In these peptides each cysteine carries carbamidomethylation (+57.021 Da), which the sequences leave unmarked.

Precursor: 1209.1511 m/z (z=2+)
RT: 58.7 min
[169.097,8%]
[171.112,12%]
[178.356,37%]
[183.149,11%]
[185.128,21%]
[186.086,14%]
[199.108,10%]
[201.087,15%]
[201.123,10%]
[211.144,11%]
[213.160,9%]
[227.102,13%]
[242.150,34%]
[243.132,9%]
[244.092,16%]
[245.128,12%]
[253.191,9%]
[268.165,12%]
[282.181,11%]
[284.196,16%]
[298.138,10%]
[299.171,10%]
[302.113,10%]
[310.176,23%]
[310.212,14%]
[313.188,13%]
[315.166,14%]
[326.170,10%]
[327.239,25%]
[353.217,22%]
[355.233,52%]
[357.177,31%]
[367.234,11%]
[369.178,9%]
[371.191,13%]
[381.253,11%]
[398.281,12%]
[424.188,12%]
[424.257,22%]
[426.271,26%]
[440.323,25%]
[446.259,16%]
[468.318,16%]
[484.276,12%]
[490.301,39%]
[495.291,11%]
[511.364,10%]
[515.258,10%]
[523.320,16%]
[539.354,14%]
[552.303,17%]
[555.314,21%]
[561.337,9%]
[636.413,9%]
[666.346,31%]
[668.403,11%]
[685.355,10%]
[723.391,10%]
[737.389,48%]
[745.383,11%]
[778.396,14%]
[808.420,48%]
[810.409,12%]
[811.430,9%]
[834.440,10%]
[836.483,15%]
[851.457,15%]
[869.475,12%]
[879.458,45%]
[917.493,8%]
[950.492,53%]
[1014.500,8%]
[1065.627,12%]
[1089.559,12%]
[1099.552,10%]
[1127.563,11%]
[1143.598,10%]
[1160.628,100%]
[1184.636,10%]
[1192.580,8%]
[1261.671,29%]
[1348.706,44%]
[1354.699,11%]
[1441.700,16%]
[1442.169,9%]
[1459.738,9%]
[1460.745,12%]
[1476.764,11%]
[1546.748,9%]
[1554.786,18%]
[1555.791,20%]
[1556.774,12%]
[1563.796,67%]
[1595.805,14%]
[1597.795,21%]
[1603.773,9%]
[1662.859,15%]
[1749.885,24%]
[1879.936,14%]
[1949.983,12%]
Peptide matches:
  LALGLAESVSQSTPIAAAANELYK | almost certain, 99%
Modifications: none
Elemental formula: C107H177N27O36
Monoisotopic mass: 2416.2850 Da
Error: +1.1 ppm
Order taken from the database: L1-A2, L3-G4, E21-L22, Y23-K24
Ion assignments:
310.176  y2
552.303  y4
666.346  y5
737.389  y6
808.420  y7
879.458  y8
950.492  y9
1160.628  y11
1261.671  y12
1348.706  y13
1476.764  y14
1563.796  y15
1662.859  y16
1749.885  y17
1949.983  y19
185.128  b2
355.233  b4
468.318  b5
539.354  b6
668.403  b7
1354.699  b14
1143.598  y11-NH3
1459.738  y14-NH3
836.483  b9-H2O
327.239  a4
440.323  a5
171.112  int LG
183.149  int PI-CO
186.086  int AN
199.108  int TP
201.087  int AE
211.144  int PI
242.150  int ALG
243.132  int EL
244.092  int NE
282.181  int PIA
284.196  int LGL
315.166  int VSQ
353.217  int PIAA
357.177  int NEL
371.191  int GLAE
424.257  int PIAAA
495.291  int PIAAAA
1460.745  y14-NH3+i

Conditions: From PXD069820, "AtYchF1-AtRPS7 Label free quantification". The sample was prepared from Arabidopsis thaliana. Sample conditions: material: whole seedlings; time: 11 days old. Proteins were digested with trypsin. Instrument = Orbitrap Fusion Lumos; fragmentation = HCD.